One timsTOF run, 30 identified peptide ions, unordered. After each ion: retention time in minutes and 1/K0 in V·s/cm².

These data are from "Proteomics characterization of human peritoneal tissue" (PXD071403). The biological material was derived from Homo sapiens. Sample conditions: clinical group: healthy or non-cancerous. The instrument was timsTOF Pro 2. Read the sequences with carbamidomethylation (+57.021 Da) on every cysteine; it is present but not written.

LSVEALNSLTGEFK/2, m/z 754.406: 67.7 min, 1/K0 1.006
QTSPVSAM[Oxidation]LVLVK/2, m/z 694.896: 45.2 min, 1/K0 0.976
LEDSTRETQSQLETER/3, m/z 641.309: 15.9 min, 1/K0 0.842
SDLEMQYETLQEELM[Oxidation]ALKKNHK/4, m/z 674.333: 62.6 min, 1/K0 0.887
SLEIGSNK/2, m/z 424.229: 19.6 min, 1/K0 0.784
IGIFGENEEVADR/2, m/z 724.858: 47.0 min, 1/K0 0.991
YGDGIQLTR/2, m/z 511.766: 27.9 min, 1/K0 0.828
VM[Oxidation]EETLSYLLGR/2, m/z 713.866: 62.2 min, 1/K0 1.007
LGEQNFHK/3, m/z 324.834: 7.6 min, 1/K0 0.646
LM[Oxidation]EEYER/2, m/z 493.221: 9.4 min, 1/K0 0.836
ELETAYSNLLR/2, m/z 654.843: 52.4 min, 1/K0 0.940
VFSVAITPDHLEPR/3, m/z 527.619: 44.5 min, 1/K0 0.811
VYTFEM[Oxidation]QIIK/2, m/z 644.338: 46.5 min, 1/K0 0.945
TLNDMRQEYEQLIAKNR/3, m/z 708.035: 54.6 min, 1/K0 0.943
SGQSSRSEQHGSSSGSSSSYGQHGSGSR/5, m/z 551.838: 3.7 min, 1/K0 0.843
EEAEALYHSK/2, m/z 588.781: 10.1 min, 1/K0 0.916
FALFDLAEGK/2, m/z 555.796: 70.2 min, 1/K0 0.876
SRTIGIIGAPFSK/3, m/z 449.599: 40.8 min, 1/K0 0.749
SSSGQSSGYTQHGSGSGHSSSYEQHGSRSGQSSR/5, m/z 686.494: 4.8 min, 1/K0 0.893
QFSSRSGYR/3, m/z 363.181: 5.8 min, 1/K0 0.735
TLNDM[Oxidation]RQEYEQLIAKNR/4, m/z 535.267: 37.9 min, 1/K0 0.813
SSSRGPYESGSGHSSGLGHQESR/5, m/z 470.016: 5.5 min, 1/K0 0.842
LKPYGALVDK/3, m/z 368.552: 20.1 min, 1/K0 0.728
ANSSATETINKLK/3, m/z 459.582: 16.9 min, 1/K0 0.773
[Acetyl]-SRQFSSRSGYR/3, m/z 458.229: 10.0 min, 1/K0 0.752
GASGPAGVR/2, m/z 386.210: 4.7 min, 1/K0 0.718
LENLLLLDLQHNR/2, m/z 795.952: 62.4 min, 1/K0 1.079
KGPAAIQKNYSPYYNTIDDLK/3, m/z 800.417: 40.4 min, 1/K0 0.959
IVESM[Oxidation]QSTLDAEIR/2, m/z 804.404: 25.7 min, 1/K0 1.022
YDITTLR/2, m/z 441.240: 32.9 min, 1/K0 0.792